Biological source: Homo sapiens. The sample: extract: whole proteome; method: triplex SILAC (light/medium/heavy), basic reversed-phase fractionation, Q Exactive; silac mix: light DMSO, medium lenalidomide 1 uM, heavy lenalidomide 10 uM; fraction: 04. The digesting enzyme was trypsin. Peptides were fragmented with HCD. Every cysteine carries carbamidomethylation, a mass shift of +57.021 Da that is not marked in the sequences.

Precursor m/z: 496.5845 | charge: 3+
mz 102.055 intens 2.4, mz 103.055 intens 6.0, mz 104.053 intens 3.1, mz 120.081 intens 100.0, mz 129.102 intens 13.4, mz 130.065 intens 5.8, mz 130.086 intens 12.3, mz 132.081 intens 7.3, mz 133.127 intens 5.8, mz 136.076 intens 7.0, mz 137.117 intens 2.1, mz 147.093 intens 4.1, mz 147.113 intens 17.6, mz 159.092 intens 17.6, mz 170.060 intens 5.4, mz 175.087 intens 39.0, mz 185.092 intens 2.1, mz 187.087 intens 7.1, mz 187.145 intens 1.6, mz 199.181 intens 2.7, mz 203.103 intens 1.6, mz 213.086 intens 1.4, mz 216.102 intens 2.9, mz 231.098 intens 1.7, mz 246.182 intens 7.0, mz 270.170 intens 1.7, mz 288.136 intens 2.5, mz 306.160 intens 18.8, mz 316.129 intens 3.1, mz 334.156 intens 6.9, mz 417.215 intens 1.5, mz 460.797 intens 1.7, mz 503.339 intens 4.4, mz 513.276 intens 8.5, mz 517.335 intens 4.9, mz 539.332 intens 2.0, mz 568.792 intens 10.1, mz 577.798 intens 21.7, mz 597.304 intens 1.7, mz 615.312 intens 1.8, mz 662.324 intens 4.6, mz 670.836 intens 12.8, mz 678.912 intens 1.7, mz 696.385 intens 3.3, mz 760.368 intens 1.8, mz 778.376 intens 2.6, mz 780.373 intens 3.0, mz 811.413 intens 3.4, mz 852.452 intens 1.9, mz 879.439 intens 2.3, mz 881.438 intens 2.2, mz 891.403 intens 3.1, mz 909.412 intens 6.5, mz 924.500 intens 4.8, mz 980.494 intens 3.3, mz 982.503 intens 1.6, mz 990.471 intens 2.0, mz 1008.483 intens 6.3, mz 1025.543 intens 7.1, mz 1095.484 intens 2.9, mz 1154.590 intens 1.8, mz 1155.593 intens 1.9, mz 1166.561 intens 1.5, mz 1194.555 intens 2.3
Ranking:
1. FWETLDRYMVK 0.99
PTMs: none
Chemical formula: C70H102N16O18S
Monoisotopic mass: 1486.7279 Da
Explained intensity: 64%
From protein: Parafibromin (CDC73, Q6P1J9)
Protein positions: 514-524
Interpreted peaks: 102.055 [E immonium]; 104.053 [M immonium]; 120.081 [F immonium]; 129.102 [y1-H2O]; 130.086 [y1-NH3]; 136.076 [Y immonium]; 147.113 [y1]; 159.092 [W immonium]; 203.103 [internal-ET-CO]; 213.086 [internal-ET-H2O]; 231.098 [internal-ET]; 246.182 [y2]; 288.136 [internal-WE-CO]; 306.160 [a2]; 316.129 [internal-WE]; 334.156 [b2]; 513.276 [y8^2+]; 568.792 [y9-H2O^2+]; 577.798 [y9^2+]; 670.836 [y10^2+]; 696.385 [y5]; 811.413 [y6]; 924.500 [y7]; 1025.543 [y8]; 1154.590 [y9]; 1155.593 [y9 isotope]